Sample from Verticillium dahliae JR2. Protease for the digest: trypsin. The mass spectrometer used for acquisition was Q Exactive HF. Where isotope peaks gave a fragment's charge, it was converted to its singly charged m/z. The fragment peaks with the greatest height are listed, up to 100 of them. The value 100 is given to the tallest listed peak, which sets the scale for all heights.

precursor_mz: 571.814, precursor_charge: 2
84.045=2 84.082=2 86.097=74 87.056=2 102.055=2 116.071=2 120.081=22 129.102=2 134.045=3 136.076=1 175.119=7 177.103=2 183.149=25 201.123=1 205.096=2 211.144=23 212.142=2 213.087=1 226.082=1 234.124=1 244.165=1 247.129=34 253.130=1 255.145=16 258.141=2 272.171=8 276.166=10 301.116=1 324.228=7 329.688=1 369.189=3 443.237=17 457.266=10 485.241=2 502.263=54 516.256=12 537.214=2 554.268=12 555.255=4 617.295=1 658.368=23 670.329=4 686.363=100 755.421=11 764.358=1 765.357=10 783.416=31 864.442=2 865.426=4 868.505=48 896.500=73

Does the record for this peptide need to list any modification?
None to report.

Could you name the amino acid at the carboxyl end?
D, aspartate.

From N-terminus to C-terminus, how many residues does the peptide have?
Residue count: 10.

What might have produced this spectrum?
1. RFPDGLPILD (high)

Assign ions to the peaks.
86.097 (imm(L/I)) | 120.081 (imm(F)) | 134.045 (y1) | 183.149 (internal-LP-CO) | 211.144 (internal-LP) | 213.087 (internal-PD) | 247.129 (y2) | 324.228 (internal-LPI) | 457.266 (y4) | 516.256 (b4) | 658.368 (a6) | 686.363 (b6) | 755.421 (a7) | 783.416 (b7) | 868.505 (a8) | 896.500 (b8)

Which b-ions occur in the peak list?
b4, b6, b7 and b8.

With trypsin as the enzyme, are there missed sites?
It contains 1, located after R1.

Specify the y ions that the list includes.
y1, y2 and y4.